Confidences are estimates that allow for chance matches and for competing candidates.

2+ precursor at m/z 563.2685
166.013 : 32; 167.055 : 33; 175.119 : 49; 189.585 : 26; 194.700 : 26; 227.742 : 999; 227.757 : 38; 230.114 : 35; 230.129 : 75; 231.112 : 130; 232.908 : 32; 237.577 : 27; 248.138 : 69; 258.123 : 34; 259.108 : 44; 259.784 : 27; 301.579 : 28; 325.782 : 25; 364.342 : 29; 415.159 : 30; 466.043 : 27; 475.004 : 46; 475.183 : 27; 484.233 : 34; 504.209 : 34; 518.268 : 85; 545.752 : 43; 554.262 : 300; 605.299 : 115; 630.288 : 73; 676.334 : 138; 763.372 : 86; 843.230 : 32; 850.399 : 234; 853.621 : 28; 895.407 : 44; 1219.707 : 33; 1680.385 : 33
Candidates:
#1 QFSSASSQQR	very strong
Modified residues: none | Molecular formula: C45H72N16O18 | Error: +1.2 ppm | Precursor neutral mass: 1124.522 Da | Order not fixed by the main ion series: Q1-F2, S7-Q9
Explained peaks: 175.119 -> y(1), 248.138 -> a(2), 258.123 -> b(2)-H2O, 259.108 -> b(2)-NH3, 504.209 -> b(5)-NH3, 518.268 -> y(4), 554.262 -> prec-H2O²⁺, 605.299 -> y(5), 676.334 -> y(6), 763.372 -> y(7), 850.399 -> y(8)

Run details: The digestion used trypsin. Note that fragmentation was by HCD.